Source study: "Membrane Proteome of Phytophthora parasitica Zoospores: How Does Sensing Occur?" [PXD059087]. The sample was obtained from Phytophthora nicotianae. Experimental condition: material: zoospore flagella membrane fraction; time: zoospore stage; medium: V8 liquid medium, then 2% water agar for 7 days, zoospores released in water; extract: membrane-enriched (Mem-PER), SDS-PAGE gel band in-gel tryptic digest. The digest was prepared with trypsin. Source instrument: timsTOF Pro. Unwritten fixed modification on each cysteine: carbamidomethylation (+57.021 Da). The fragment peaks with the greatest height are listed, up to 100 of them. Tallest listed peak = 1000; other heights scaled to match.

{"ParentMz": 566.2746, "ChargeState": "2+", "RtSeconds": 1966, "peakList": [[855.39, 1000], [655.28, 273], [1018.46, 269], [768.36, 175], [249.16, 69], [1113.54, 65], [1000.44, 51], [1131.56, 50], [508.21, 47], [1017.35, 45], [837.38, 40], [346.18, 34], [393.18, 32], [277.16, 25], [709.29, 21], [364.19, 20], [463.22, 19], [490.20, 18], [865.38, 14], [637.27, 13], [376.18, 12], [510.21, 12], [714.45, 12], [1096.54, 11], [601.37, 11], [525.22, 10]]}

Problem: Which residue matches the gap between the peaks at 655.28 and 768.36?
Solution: Subtraction gives 113.08, which matches the residue mass of leucine or isoleucine (L/I) (113.08).

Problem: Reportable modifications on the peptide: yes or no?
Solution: Nope.

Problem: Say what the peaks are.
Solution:
* 249.16 = a2
* 277.16 = b2
* 346.18 = b3-H2O
* 364.19 = b3
* 393.18 = y3
* 463.22 = internal SIFD
* 490.20 = y4-H2O
* 508.21 = y4
* 637.27 = y5-H2O
* 655.28 = y5
* 768.36 = y6
* 837.38 = y7-H2O
* 855.39 = y7
* 1000.44 = y8-H2O
* 1018.46 = y8

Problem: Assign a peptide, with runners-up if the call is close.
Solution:
* LYSIFDMDK [99%]